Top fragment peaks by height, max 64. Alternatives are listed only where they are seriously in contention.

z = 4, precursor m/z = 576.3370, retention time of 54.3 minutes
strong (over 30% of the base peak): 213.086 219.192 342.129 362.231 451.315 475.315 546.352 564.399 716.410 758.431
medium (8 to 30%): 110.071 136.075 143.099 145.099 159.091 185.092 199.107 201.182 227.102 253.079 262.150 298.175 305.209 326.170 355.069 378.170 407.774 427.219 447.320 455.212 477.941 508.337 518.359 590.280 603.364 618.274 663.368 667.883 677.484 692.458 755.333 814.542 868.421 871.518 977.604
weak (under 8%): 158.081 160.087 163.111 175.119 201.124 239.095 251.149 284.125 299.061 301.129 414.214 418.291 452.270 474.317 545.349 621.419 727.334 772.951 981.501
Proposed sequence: (+304.21)-GLAPDIPEDLYHLIK(+304.21) - secure, 99%
Mods: an iTRAQ 8-plex tag on the N-terminus and an iTRAQ 8-plex tag on K15; Chemical formula: C93[13C]14H172N24[15N]2O29; Calculated monoisotopic mass: 2301.3194 Da; Precursor neutral mass: 2301.319 Da
Assigned peaks: 451.315 -> y1, 564.399 -> y2, 677.484 -> y3, 814.542 -> y4, 407.774 -> y4 2+, 977.604 -> y5, 603.364 -> y7 2+, 667.883 -> y8 2+, 716.410 -> y9 2+, 477.941 -> y9 3+, 772.951 -> y10 2+, 362.231 -> b1, 475.315 -> b2, 546.352 -> b3, 758.431 -> b5, 871.518 -> b6, 447.320 -> a2, 518.359 -> a3, 185.092 -> internal-PD-CO, 199.107 -> internal-PE-CO, 213.086 -> internal-PD, 227.102 -> internal-PE, 251.149 -> internal-HL, 284.125 -> internal-APD, 301.129 -> internal-YH, 326.170 -> internal-PDI, 342.129 -> internal-PED, 414.214 -> internal-LYH, 455.212 -> internal-DIPE, 618.274 -> internal-PEDLY, 755.333 -> internal-PEDLYH, 110.071 -> imm(H), 136.075 -> imm(Y), 305.209 -> tag ion

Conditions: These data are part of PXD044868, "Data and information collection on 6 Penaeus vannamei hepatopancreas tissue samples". The material is from Penaeus vannamei. Recorded for this sample: material: hepatopancreas; treatment: white spot syndrome virus infection; time: 12 h post infection. The protease here was trypsin. Mass spectrometer: Q Exactive HF.